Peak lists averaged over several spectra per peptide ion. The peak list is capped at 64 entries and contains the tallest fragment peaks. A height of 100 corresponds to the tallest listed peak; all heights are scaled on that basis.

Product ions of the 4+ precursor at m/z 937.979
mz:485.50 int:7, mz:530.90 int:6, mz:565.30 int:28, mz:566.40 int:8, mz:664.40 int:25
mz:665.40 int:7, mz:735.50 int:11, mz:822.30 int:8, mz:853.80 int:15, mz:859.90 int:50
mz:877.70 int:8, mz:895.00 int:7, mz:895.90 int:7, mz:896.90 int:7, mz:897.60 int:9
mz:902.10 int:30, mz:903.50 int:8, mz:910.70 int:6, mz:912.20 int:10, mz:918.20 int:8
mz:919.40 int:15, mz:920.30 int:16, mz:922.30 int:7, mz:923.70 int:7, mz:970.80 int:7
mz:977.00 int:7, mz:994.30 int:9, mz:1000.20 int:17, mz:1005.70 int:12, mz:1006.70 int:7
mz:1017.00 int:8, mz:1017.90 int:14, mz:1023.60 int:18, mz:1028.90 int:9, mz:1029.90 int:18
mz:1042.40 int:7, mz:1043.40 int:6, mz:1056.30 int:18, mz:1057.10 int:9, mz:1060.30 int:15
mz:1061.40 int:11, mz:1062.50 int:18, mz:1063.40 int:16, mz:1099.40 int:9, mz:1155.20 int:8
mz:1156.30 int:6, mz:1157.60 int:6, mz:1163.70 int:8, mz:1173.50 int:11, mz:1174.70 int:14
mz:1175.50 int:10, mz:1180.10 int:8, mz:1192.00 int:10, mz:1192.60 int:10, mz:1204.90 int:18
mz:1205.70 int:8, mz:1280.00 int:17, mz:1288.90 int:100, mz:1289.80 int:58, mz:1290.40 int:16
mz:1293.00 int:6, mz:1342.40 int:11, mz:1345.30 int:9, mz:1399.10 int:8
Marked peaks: y4 (565.30); y5 (664.40); y6 (735.50); y7 (822.30); y16++ (918.20); y21++ (1204.90); y23++ (1288.90); y23+++ (859.90); y24++ (1345.30); y31+++ (1174.70); b9 (1060.30); b10 (1173.50); b27+++ (1005.70); b29+++ (1062.50); b32+++ (1192.60); y8-NH3 (919.40); b9-H2O (1042.40); y4 13C (566.40); y5 13C (665.40); b9 13C (1061.40)
Best match: QVQVDC(cam)AC(cam)VLPAPEPHLHPLLPDLLNSAVFQDR [strong, 90%]
Chemical formula: C166H262N46O49S2 | Share of listed intensity explained: 43%

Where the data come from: Organism of origin: Rattus norvegicus. The spectra were recorded with CID fragmentation. Fragment masses are of low resolution, good to about 0.5 m/z.